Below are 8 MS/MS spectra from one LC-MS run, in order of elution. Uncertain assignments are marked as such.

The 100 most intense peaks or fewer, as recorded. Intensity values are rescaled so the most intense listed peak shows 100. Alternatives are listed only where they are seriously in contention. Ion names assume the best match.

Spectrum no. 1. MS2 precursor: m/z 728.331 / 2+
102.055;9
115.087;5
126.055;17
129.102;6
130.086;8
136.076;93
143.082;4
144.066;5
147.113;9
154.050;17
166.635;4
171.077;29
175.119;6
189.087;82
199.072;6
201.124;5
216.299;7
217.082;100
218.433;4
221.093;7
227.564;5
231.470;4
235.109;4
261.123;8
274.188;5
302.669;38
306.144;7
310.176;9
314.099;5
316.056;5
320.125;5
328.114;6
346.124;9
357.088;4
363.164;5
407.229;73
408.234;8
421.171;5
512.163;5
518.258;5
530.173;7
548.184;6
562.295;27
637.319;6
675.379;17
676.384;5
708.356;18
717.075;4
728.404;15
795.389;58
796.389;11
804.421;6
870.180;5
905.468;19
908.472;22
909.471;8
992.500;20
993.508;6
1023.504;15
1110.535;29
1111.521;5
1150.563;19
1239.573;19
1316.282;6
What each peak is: 102.055 imm(E) | 129.102 y1-H2O | 130.086 y1-NH3 | 136.076 imm(Y) | 147.113 y1 | 189.087 a2 | 199.072 b2-H2O | 201.124 int IS | 217.082 b2 | 261.123 int PY | 310.176 y2 | 328.114 b3-H2O | 346.124 b3 | 407.229 y3 | 408.234 y3 isotope | 518.258 y4-H2O | 530.173 b5-H2O | 548.184 b5 | 637.319 y5 | 708.356 y6 | 795.389 y7 | 796.389 y7 isotope | 908.472 y8 | 909.471 y8 isotope | 1023.504 y9 | 1110.535 y10 | 1239.573 y11
Call: SEESDISATEPYK
Estimated confidence: 0.99
Also possible: none found
Formula: C61H94N14O27

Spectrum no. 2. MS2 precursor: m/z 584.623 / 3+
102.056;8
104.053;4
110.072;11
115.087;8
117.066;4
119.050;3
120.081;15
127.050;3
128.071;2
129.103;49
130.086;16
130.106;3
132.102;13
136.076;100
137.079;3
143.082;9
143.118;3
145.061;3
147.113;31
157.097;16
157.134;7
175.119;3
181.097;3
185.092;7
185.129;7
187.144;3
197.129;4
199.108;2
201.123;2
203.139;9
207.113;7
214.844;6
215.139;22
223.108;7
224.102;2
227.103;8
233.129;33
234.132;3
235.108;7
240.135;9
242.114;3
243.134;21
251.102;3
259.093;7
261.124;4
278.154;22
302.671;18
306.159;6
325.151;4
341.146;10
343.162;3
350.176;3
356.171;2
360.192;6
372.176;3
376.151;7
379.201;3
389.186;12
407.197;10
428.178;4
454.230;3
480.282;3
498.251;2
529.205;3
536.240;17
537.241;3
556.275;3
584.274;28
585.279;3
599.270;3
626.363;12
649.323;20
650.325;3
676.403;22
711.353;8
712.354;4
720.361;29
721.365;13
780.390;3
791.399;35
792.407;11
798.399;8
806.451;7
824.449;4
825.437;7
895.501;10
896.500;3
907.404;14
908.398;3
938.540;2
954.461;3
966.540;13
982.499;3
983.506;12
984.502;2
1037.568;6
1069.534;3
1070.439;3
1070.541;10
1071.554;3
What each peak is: 102.056 imm(E) | 104.053 imm(M) | 115.087 int AA-CO | 129.103 y1-H2O | 130.086 y1-NH3 | 130.106 y1-H2O isotope | 136.076 imm(Y) | 137.079 imm(Y) isotope | 143.082 int AA | 147.113 y1 | 157.134 int AL-CO | 185.129 int AL | 199.108 int PE-CO | 207.113 int YA-CO | 215.139 a2 | 223.108 int SY-CO | 227.103 int PE | 235.108 int YA | 243.134 b2 | 251.102 int SY | 259.093 int EE | 278.154 y2 | 341.146 int PEN | 372.176 int LEE | 389.186 y3-H2O | 407.197 y3 | 428.178 int PENS | 536.240 y4 | 537.241 y4 isotope | 649.323 y5 | 650.325 y5 isotope | 720.361 y6 | 721.365 y6 isotope | 780.390 b7-H2O | 791.399 y7 | 792.407 y7 isotope | 798.399 b7 | 954.461 y8
Call: IEKPENSYAALEEMK
Estimated confidence: 0.99
Also possible: none found
Formula: C76H122N18O27S

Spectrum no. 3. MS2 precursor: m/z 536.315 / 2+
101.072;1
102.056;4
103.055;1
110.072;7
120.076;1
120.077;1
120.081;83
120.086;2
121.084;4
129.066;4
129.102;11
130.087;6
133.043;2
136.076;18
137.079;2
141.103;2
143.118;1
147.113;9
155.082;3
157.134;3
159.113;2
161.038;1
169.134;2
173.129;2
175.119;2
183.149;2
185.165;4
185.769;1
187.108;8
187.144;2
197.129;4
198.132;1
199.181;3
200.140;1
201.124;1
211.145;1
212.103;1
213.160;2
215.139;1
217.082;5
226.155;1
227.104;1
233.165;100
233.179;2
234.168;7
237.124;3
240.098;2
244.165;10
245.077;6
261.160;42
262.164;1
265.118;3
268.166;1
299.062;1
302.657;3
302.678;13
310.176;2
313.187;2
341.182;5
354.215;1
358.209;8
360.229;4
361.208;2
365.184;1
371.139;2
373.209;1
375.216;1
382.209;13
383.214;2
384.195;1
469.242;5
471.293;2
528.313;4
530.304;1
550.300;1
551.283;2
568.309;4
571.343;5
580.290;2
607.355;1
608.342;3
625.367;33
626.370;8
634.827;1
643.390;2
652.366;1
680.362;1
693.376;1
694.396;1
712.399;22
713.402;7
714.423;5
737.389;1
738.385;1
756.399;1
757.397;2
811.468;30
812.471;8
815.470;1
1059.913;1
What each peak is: 120.081 imm(F) | 121.084 imm(F) isotope | 129.102 y1-H2O | 130.087 y1-NH3 | 147.113 y1 | 155.082 int PG | 159.113 int VS-CO | 185.165 int IV-CO | 187.108 int VS | 212.103 int NP | 213.160 int IV | 226.155 y2-H2O | 233.165 a2 | 234.168 a2 isotope | 244.165 y2 | 261.160 b2 | 262.164 b2 isotope | 268.166 int PGL | 313.187 y6^2 | 341.182 y3-NH3 | 358.209 y3 | 360.229 b3 | 382.209 int PGLN | 383.214 int PGLN isotope | 471.293 y4 | 528.313 y5 | 608.342 y6-NH3 | 625.367 y6 | 626.370 y6 isotope | 694.396 y7-H2O | 712.399 y7 | 713.402 y7 isotope | 714.423 b7 | 811.468 y8 | 812.471 y8 isotope
Call: FIVSPGLNPK
Estimated confidence: 0.99
Also possible: none found
Formula: C51H82N12O13

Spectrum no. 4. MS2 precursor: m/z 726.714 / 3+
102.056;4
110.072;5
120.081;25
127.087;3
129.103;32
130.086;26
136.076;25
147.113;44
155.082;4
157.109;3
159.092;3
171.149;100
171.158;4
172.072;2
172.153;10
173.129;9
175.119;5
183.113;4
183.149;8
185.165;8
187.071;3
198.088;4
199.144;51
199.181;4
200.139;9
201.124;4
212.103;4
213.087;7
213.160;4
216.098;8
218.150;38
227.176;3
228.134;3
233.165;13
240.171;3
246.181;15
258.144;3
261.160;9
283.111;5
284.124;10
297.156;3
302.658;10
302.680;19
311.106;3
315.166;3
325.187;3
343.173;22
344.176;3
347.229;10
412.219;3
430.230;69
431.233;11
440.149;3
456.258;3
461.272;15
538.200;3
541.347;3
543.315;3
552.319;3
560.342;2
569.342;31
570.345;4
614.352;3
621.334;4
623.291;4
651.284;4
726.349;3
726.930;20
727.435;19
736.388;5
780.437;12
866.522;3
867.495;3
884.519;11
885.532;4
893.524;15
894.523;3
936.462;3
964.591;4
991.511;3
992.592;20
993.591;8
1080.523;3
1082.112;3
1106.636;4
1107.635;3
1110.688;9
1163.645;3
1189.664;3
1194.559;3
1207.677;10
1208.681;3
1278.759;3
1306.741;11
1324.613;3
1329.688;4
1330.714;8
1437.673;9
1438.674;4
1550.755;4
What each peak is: 102.056 imm(E) | 110.072 imm(H) | 120.081 imm(F) | 129.103 y1-H2O | 130.086 y1-NH3 | 147.113 y1 | 171.149 a2 | 172.072 int NG | 172.153 a2 isotope | 185.165 int VI-CO | 187.071 int DA | 199.144 b2 | 200.139 y2-H2O | 201.124 y2-NH3 | 213.087 int PD | 213.160 int VI | 218.150 y2 | 228.134 int IN | 284.124 int PDA | 315.166 y3-H2O | 412.219 y4-H2O | 430.230 y4 | 431.233 y4 isotope | 543.315 y5 | 614.352 y6 | 991.511 y9
Call: VVINGDNHPQITFEAIPDAK
Estimated confidence: 0.90
Also possible: none found
Formula: C97H152N26O31
Another precursor seems to contribute: RADLIPNLVNTVK, 2+, precursor 726.93. Ions: 246.181 y2 | 343.173 b3 | 347.229 y3 | 456.258 b4 | 461.272 y4 | 560.342 y5 | 569.342 b5 | 780.437 b7 | 884.519 y8 | 893.524 b8 | 992.592 b9 | 1106.636 b10 | 1110.688 y10 | 1207.677 b11 | 1306.741 b12

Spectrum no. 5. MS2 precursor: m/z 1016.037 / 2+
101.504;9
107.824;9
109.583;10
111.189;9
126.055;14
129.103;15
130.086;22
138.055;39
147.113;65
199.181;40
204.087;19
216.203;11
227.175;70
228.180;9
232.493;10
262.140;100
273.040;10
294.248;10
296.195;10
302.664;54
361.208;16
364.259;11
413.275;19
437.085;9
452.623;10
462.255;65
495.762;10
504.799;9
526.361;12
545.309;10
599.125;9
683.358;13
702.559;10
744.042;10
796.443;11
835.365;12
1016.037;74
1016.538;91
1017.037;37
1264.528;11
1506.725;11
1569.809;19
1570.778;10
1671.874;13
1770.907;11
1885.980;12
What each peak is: 129.103 y1-H2O | 130.086 y1-NH3 | 147.113 y1 | 199.181 a2 | 227.175 b2 | 228.180 b2 isotope | 262.140 y2 | 361.208 y3 | 413.275 b4 | 462.255 y4 | 526.361 b5 | 835.365 y7 | 1016.037 parent^2 | 1016.538 parent^2 isotope | 1017.037 parent^2 2nd isotope | 1569.809 b14
Call: ILVSLLQASRDEEDTVDK
Estimated confidence: 0.90
Also possible: none found
Formula: C86H147N23O33

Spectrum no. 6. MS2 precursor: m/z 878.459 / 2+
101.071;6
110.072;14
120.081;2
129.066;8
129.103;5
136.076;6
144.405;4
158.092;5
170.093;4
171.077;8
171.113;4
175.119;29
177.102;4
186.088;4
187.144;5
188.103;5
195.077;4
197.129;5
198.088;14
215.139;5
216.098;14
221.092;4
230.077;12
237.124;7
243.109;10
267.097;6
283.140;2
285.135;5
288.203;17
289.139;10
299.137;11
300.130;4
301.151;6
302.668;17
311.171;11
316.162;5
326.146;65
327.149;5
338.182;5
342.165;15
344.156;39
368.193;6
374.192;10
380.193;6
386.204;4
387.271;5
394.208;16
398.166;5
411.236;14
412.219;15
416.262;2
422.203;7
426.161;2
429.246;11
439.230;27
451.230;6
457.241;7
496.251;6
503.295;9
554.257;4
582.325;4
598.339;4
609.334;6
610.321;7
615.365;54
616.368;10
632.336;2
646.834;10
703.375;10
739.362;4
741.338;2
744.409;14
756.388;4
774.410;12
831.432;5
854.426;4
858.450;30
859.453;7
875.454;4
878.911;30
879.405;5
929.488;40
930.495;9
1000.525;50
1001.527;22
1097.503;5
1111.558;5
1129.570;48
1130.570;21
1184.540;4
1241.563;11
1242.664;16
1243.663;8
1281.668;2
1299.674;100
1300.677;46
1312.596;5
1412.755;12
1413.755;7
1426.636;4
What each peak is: 101.071 a1 | 129.103 y1-H2O | 188.103 a2 | 198.088 b2-H2O | 216.098 b2 | 316.162 a3 | 326.146 b3-H2O | 327.149 b3-H2O isotope | 344.156 b3 | 386.204 y3-H2O | 398.166 b4-NH3 | 496.251 b5-H2O | 609.334 b6-H2O | 610.321 b6-NH3 | 739.362 b7-NH3 | 756.388 b7 | 1000.525 y9 | 1001.527 y9 isotope | 1111.558 y10-H2O | 1129.570 y10 | 1130.570 y10 isotope | 1242.664 y11 | 1243.663 y11 isotope | 1412.755 y13 | 1413.755 y13 isotope
Call: QSQAVIEDASLPLEQK
Estimated confidence: 0.75
Also possible: QSQAVIEADSLPLEQK - 0.10
The peaks leave doubt about the order of one residue pair.

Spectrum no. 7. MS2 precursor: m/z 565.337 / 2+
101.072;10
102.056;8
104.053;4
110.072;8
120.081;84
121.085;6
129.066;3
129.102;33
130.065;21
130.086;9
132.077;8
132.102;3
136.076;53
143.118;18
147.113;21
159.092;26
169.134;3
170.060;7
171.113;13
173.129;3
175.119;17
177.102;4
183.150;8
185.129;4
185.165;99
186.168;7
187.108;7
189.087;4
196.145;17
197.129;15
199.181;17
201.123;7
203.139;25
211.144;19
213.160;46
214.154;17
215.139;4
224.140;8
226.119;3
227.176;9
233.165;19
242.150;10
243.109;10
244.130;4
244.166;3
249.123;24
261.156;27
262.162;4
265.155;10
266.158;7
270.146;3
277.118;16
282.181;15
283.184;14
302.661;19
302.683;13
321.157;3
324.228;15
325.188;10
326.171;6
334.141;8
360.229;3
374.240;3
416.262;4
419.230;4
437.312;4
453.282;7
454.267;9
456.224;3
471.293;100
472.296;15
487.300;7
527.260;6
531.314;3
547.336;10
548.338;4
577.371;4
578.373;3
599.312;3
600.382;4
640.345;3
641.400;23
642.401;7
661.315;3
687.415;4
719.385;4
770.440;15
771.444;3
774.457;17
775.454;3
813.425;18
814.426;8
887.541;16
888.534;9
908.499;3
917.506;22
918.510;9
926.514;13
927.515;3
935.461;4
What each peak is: 102.056 imm(E) | 120.081 imm(F) | 121.085 imm(F) isotope | 129.102 y1-H2O | 130.086 y1-NH3 | 147.113 y1 | 185.165 a2 | 186.168 a2 isotope | 213.160 b2 | 244.130 y2-NH3 | 261.156 y2 | 262.162 y2 isotope | 324.228 int IPL | 325.188 int PLN | 334.141 int FEG | 360.229 b3 | 374.240 y3 | 453.282 y4-H2O | 454.267 y4-NH3 | 471.293 y4 | 472.296 y4 isotope | 641.400 y6 | 642.401 y6 isotope | 770.440 y7 | 771.444 y7 isotope | 917.506 y8 | 918.510 y8 isotope
Call: VLFEGIPLNK
Estimated confidence: 0.99
Also possible: none found
Formula: C54H88N12O14

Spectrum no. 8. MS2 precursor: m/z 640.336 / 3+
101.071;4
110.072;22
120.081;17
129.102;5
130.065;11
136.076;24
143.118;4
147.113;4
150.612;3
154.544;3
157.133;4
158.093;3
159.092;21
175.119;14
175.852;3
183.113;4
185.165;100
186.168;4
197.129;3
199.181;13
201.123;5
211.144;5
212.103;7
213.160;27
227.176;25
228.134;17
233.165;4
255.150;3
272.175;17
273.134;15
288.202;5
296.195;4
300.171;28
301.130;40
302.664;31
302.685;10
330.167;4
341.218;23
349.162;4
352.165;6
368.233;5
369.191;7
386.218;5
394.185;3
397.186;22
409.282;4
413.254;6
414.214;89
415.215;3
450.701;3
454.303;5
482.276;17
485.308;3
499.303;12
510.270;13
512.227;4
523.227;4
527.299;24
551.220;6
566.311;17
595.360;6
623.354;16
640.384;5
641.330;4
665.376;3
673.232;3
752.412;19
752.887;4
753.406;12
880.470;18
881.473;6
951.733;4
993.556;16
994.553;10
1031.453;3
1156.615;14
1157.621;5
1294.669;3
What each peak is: 101.071 imm(Q) | 110.072 imm(H) | 120.081 imm(F) | 136.076 imm(Y) | 158.093 y1-NH3 | 175.119 y1 | 185.165 a2 | 186.168 a2 isotope | 213.160 b2 | 288.202 y2 | 349.162 int PNH | 414.214 int HYL | 415.215 int HYL isotope | 512.227 int PNHY | 566.311 y4 | 665.376 y5 | 752.412 y6 | 752.887 y12^2 | 880.470 y7 | 881.473 y7 isotope | 993.556 y8 | 994.553 y8 isotope | 1156.615 y9 | 1157.621 y9 isotope
Call: VLSDPNHYLQSVMFIR
Estimated confidence: 0.99
Also possible: none found
Formula: C87H135N23O24S

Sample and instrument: Methodological study of metaproteomics on mouse faeces, assessing sample preparation (with or without low speed centrifugation to remove debris) and data analysis strategies such as metagenome-derived versus single-organism databases and one- versus two-step searches. Metaproteome results are compared with metagenome taxonomy and function. Sample details: organism: mouse gut metagenome; material: faeces. For digestion, trypsin was used. Instrument and fragmentation method: Q Exactive HF, HCD.